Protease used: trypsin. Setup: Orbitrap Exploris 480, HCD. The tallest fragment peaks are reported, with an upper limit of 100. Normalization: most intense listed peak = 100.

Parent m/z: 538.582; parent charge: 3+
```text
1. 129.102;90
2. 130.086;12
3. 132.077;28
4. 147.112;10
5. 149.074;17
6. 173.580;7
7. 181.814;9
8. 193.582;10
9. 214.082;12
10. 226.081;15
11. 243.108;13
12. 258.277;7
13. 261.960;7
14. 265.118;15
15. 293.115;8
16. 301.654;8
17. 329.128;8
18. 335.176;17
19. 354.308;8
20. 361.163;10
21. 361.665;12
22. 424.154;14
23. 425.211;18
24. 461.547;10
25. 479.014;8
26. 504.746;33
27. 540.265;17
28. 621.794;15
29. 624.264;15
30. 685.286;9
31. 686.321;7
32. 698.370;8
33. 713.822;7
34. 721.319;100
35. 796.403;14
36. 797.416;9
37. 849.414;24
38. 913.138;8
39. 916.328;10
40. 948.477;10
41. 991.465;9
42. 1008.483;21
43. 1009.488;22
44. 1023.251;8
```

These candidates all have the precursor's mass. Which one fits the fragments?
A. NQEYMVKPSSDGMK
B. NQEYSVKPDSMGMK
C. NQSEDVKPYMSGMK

The peptide is NQEYMVKPSSDGMK (A).

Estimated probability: 0.99
Ion assignments: 129.102 -> y1-H2O, 130.086 -> y1-NH3, 147.112 -> y1, 226.081 -> b2-NH3, 243.108 -> b2, 335.176 -> y3, 361.163 -> y7^2, 424.154 -> internal-EYM, 425.211 -> y8^2, 540.265 -> y10^2, 621.794 -> y11^2, 624.264 -> y6, 686.321 -> y12^2, 721.319 -> y7, 849.414 -> y8, 948.477 -> y9